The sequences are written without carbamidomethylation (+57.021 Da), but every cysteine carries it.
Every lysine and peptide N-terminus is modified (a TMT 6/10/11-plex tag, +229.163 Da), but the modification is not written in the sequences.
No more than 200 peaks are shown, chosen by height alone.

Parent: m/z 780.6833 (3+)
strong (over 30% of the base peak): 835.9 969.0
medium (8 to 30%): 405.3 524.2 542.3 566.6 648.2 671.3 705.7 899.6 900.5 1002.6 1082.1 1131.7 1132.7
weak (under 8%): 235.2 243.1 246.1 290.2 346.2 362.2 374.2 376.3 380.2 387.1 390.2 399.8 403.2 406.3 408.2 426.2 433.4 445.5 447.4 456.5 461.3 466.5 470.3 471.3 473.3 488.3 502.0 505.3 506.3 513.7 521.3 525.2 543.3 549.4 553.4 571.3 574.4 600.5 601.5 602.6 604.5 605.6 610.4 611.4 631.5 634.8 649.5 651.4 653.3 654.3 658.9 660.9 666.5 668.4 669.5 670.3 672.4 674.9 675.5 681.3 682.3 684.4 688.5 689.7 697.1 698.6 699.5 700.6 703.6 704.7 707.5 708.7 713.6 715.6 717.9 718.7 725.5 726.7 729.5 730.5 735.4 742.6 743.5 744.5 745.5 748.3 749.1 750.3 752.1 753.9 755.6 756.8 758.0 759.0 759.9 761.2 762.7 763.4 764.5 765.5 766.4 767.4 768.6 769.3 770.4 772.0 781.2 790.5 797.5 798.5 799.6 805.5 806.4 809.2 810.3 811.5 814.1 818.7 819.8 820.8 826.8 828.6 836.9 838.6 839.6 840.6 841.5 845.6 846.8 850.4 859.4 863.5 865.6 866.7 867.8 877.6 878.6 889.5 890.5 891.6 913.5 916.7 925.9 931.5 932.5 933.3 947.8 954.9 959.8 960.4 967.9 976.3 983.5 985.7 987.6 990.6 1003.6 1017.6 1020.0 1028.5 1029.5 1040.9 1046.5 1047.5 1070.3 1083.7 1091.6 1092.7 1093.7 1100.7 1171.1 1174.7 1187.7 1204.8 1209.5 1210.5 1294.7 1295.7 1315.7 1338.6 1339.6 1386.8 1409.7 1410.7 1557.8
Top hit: QLEECIEYDFLEHPEC
Estimated confidence: 0.99
Competing matches: none in contention
Modified residues: only the fixed ones | Precursor error: -0.3 ppm | Share of listed intensity explained: 34% | Bond coverage: 10 of 15 | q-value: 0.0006 | Protein: Protein DOP1B (DOP1B, Q9Y3R5) | Protein positions: 2283-2298 | Taxon: Homo sapiens | Observed mass: 2339.028 Da | Order not shown by the fragments: Q1-E3, F10-L11, P14-C16
Peak annotations:
405.3  y3
406.3  y3 13C
542.3  y4
543.3  y4 13C
566.6  b7++
600.5  b3
601.5  b3 13C
605.6  y9++
648.2  b8++
671.3  y5
672.4  y5 13C
705.7  b9++
729.5  b4
730.5  b4 13C
835.9  b11++
889.5  b5
890.5  b5 13C
931.5  y7
1002.6  b6
1003.6  b6 13C
1046.5  y8
1131.7  b7
1132.7  b7 13C
1209.5  y9
1409.7  b9

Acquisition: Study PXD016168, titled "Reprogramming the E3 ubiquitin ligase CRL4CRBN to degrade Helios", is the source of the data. The specimen is from Homo sapiens. Experimental condition: run type: fraction series; strain: Jurkat; material: cells; health: T-cell acute lymphoblastic leukemia cell line; time: 4 hours; tmt channels: vehicle (DMSO) x3, ALV1 1 µM, ALV2 1 µM; fraction: 16. Proteolysis was carried out with trypsin. Instrument = Orbitrap Fusion Lumos; fragmentation = CID. Fragments were measured at unit resolution, so match them within 0.5 m/z.